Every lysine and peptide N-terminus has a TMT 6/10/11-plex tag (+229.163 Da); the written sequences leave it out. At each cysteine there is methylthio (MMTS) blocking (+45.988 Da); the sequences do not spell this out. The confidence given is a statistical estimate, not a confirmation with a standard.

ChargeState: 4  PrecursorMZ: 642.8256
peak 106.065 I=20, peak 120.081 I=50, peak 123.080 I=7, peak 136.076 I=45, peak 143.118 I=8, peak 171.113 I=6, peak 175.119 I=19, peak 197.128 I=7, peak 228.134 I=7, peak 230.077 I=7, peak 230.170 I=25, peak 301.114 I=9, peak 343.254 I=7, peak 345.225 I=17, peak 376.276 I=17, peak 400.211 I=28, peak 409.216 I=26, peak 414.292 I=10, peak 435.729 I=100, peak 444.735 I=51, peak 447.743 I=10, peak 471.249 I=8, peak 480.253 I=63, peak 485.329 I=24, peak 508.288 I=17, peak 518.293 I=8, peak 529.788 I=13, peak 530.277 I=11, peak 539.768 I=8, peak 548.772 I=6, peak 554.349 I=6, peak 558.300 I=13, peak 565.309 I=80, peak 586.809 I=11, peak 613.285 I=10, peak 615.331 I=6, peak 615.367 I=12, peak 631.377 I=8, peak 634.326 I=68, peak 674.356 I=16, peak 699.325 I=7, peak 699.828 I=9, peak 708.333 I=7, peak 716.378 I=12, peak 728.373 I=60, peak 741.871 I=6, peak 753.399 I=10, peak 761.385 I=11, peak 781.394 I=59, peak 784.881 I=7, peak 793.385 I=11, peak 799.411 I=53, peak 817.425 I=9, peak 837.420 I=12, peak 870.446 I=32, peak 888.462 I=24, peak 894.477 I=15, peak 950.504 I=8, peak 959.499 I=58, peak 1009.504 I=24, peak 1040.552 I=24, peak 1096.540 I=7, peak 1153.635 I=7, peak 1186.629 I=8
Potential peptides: {"LAACFLDSM[+15.9949]ATLGLAAYGYGIR": "high, 99%"}
Modifications: oxidation on M9; Mass error: -2.2 ppm; Backbone bonds with an ion: 17 of 21; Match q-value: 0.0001; Measured neutral mass: 2567.273 Da; Residues the ladder does not order: M9-T11, G13-L14, G20-I21
Fragment annotation:
peak 106.065 I=20 "?", peak 120.081 I=50 "immonium F", peak 123.080 I=7 "?", peak 136.076 I=45 "immonium Y", peak 143.118 I=8 "LG-CO internal", peak 171.113 I=6 "LG internal", peak 175.119 I=19 "y1", peak 197.128 I=7 "?", peak 228.134 I=7 "?", peak 230.077 I=7 "?", peak 230.170 I=25 "cleaved tag", peak 301.114 I=9 "?", peak 343.254 I=7 "b1", peak 345.225 I=17 "y3", peak 376.276 I=17 "?", peak 400.211 I=28 "y7++", peak 409.216 I=26 "?", peak 414.292 I=10 "b2", peak 435.729 I=100 "y8++", peak 444.735 I=51 "?", peak 447.743 I=10 "?", peak 471.249 I=8 "?", peak 480.253 I=63 "?", peak 485.329 I=24 "b3", peak 508.288 I=17 "y4", peak 518.293 I=8 "?", peak 529.788 I=13 "?", peak 530.277 I=11 "?", peak 539.768 I=8 "?", peak 548.772 I=6 "?", peak 554.349 I=6 "?", peak 558.300 I=13 "?", peak 565.309 I=80 "y5", peak 586.809 I=11 "?", peak 613.285 I=10 "?", peak 615.331 I=6 "?", peak 615.367 I=12 "?", peak 631.377 I=8 "?", peak 634.326 I=68 "b4", peak 674.356 I=16 "?", peak 699.325 I=7 "?", peak 699.828 I=9 "?", peak 708.333 I=7 "?", peak 716.378 I=12 "?", peak 728.373 I=60 "y6", peak 741.871 I=6 "?", peak 753.399 I=10 "a5", peak 761.385 I=11 "?", peak 781.394 I=59 "b5", peak 784.881 I=7 "?", peak 793.385 I=11 "?", peak 799.411 I=53 "y7", peak 817.425 I=9 "?", peak 837.420 I=12 "?", peak 870.446 I=32 "y8", peak 888.462 I=24 "?", peak 894.477 I=15 "b6", peak 950.504 I=8 "?", peak 959.499 I=58 "?", peak 1009.504 I=24 "b7", peak 1040.552 I=24 "y10", peak 1096.540 I=7 "b8", peak 1153.635 I=7 "y11", peak 1186.629 I=8 "?"

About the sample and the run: The sample was taken from Mus musculus. The proteins had been digested by trypsin. Spectra from Orbitrap Fusion Lumos.